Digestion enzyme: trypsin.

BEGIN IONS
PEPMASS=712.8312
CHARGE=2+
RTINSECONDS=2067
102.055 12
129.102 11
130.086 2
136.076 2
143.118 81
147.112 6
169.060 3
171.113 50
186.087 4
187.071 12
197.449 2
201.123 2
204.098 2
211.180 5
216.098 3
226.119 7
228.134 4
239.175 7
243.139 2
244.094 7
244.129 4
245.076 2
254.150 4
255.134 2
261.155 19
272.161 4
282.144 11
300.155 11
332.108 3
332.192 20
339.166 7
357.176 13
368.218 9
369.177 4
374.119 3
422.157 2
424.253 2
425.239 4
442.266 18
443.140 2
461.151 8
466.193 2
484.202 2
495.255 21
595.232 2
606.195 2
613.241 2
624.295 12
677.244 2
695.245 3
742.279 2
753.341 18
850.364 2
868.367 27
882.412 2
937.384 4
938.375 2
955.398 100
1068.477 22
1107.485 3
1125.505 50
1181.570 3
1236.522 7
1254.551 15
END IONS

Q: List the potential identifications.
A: GLEGLSDEEYANK (confidence 99%)

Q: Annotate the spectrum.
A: [(147.112, "y(1)"), (261.155, "y(2)"), (332.192, "y(3)"), (495.255, "y(4)"), (624.295, "y(5)"), (753.341, "y(6)"), (868.367, "y(7)"), (955.398, "y(8)"), (1068.477, "y(9)"), (1125.505, "y(10)"), (1254.551, "y(11)"), (171.113, "b(2)"), (300.155, "b(3)"), (357.176, "b(4)"), (129.102, "y(1)-H2O"), (130.086, "y(1)-NH3"), (244.129, "y(2)-NH3"), (850.364, "y(7)-H2O"), (937.384, "y(8)-H2O"), (938.375, "y(8)-NH3"), (1107.485, "y(10)-H2O"), (282.144, "b(3)-H2O"), (339.166, "b(4)-H2O"), (143.118, "a(2)"), (272.161, "a(3)"), (169.060, "int EG-H2O"), (186.087, "int AN"), (187.071, "int EG"), (201.123, "int LS"), (245.076, "int DE"), (332.108, "int SDE"), (374.119, "int DEE"), (422.157, "int EEY"), (461.151, "int SDEE"), (102.055, "immonium E"), (136.076, "immonium Y")]

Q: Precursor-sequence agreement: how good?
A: The computed m/z is 712.8306; the error is therefore +0.8 ppm.

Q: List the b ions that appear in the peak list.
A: b2, b3 and b4.

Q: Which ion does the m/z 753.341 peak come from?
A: mz=753.341; ion=y(6); description=the last 6 residues (EEYANK), charge 1+

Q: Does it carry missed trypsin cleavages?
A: It has none.